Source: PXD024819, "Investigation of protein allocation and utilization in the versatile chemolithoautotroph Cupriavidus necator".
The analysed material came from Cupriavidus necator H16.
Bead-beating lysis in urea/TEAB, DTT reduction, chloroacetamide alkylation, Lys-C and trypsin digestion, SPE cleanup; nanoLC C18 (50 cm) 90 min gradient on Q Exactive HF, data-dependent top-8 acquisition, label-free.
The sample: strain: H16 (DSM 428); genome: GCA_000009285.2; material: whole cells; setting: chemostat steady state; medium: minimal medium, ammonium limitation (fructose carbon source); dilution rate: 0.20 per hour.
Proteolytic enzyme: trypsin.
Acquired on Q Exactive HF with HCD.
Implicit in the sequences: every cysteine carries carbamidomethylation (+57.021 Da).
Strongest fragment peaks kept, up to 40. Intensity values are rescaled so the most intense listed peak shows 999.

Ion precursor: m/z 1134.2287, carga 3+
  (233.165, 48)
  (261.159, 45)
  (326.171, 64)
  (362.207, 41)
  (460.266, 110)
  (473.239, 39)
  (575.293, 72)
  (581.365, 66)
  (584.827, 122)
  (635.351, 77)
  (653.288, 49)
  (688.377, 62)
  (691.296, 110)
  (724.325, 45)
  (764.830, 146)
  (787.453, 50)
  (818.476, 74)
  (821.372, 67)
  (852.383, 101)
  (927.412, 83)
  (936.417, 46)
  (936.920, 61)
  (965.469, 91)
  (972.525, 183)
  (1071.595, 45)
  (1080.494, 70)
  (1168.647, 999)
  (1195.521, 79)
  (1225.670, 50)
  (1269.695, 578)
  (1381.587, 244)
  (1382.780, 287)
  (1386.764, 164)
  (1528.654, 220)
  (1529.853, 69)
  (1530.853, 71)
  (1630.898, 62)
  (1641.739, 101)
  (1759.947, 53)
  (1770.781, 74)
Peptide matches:
1) DLTHGEAQLDDGEFIETFITPVGQVIDWVR (tentative)
2) DLTHGEAQLDDGEFLETFITPVGQVIDWVR (tentative)
I/L variants: identical fragment masses.
Measured neutral mass: 3399.664 Da
Fragment ions (top candidate):
- 233.165: FI-CO internal
- 261.159: FI internal
- 362.207: TFI internal
- 460.266: y3
- 575.293: y4
- 584.827: y10^2+
- 635.351: y11^2+
- 653.288: b6
- 688.377: y5
- 691.296: b13^2+
- 724.325: b7
- 764.830: b14^2+
- 787.453: y6
- 821.372: b15^2+
- 852.383: b8
- 927.412: b17-H2O^2+
- 936.417: b17^2+
- 936.920: b17^2+ iso1
- 965.469: b9
- 972.525: y8
- 1071.595: y9
- 1080.494: b10
- 1168.647: y10
- 1195.521: b11
- 1269.695: y11
- 1381.587: b13
- 1382.780: y12
- 1528.654: b14
- 1529.853: y13
- 1530.853: y13 iso1
- 1630.898: y14
- 1641.739: b15
- 1759.947: y15
- 1770.781: b16